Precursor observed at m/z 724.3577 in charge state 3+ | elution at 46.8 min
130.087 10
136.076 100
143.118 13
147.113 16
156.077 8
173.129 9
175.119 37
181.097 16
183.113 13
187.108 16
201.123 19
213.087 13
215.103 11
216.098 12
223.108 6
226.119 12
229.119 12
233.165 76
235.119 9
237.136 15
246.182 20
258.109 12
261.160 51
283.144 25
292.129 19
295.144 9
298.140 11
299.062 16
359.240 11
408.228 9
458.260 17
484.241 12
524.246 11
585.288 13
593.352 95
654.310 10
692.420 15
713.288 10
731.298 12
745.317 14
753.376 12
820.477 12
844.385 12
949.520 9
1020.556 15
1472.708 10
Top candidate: IFFYQSSYDAEQVPHALR
Certainty: 0.99
Chemical formula: C101H143N25O29; Error: +1.3 ppm; Intensity explained: 57%; Bond coverage: 10 of 17; Source protein: Neutrophil cytosol factor 4 (NCF4, A0A3Q2HP23); Position in protein: 208-225; Observed mass: 2170.051 Da; Order not shown by the fragments: I1-F2, Y4-Q5, S6-D9, P14-H15, A16-L17
Peaks accounted for:
175.12	y1
359.24	y3
593.35	y5
692.42	y6
820.48	y7
949.52	y8
1020.56	y9
1472.71	y13
261.16	b2
408.23	b3
233.17	a2
216.10	internal-QS
235.12	internal-PH
258.11	internal-EQ
292.13	internal-YQ
295.14	internal-FF
136.08	immonium Y

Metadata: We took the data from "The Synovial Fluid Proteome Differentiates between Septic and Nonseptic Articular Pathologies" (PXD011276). The sample derives from Equus caballus. Experimental condition: material: synovial fluid; health: healthy; collection: post mortem, abattoir; extract: ProteoMiner low-abundance protein enrichment, on-bead tryptic digest. The proteins had been digested by trypsin. Acquisition instrument: Q Exactive.